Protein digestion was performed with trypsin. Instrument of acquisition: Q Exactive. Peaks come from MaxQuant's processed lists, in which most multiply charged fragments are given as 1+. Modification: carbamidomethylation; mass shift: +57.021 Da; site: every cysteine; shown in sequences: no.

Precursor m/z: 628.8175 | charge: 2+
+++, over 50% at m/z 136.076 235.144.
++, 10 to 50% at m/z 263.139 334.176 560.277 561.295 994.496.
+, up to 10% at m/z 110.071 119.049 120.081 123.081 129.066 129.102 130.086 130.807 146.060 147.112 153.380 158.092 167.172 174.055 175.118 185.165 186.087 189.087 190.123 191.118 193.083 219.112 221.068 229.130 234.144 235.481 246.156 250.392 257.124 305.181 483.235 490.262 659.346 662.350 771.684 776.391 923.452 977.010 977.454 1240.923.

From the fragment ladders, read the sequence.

The uncharged mass of the precursor at m/z 628.8175 (2+) is 1255.620 Da.

y ions: C-terminus first, starting mass water plus a proton (19.018):
y1 147.112: +128.094 = K
y2 234.144: +87.032 = S
y3 305.181: +71.037 = A
y5 490.262: +185.081 = tentatively A + N, or G + Q, order unknown
y6 561.295: +71.033 = A
y7 662.350: +101.055 = T
y8 776.391: +114.041 = N
y9 923.452: +147.061 = F
y10 994.496: +71.044 = A
What remains between the final y ion and the whole peptide (MH+)? 262.13 = tentatively V + Y, order unknown

b fragments, read from the N-terminus, starting with one proton (1.007):
b2 263.139: +262.132 = tentatively V + Y, order unknown
b3 334.176: +71.037 = A

Partial sequence: <gap 262.132>AFNTA<gap 185.081>ASK.

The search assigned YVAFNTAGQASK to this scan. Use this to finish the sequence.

262.132: YV, 262.132 by calculation
185.081: GQ, 185.080 by calculation
Its calculated mass is 1255.620 Da, and the precursor gives 1255.620.

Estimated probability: 99%
Explained peaks: 120.081 (Imm-F); 129.066 (internal AG); 129.102 (y(1)-H2O); 130.086 (y(1)-NH3); 136.076 (Imm-Y); 147.112 (y(1)); 158.092 (internal GQ-CO); 186.087 (internal GQ); 191.118 (internal AF-CO); 219.112 (internal AF); 234.144 (y(2)); 235.144 (a(2)); 257.124 (internal AGQ); 263.139 (b(2)); 305.181 (y(3)); 334.176 (b(3)); 490.262 (y(5)); 561.295 (y(6)); 662.350 (y(7)); 776.391 (y(8)); 923.452 (y(9)); 977.454 (y(10)-NH3); 994.496 (y(10))